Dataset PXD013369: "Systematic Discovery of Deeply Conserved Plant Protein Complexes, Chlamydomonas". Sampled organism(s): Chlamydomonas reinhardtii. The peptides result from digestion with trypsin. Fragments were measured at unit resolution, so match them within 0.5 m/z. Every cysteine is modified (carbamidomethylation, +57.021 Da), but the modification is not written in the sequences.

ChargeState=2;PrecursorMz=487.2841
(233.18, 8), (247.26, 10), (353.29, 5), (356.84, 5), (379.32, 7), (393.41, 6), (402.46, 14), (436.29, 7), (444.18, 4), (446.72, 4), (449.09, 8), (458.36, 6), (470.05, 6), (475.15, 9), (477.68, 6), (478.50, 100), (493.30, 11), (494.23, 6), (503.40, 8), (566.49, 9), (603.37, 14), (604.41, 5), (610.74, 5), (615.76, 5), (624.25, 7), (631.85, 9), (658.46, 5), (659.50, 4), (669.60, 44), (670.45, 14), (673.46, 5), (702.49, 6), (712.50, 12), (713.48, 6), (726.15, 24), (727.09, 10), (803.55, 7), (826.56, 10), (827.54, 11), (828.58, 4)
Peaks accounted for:
478.50 prec-H2O++
402.46 y7++
603.37 y5
827.54 b8
803.55 y7
702.49 y6
604.41 y5 isotope
353.29 b4-H2O
828.58 b8 isotope
Candidates: {"GLTVTQQVK": "99%"}
Mods: none; Formula: C42H76N12O14; Calculated monoisotopic mass: 972.5604 Da; Bond coverage: 4 of 8; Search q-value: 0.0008; Order not fixed by the main ion series: G1-L2, T5-V8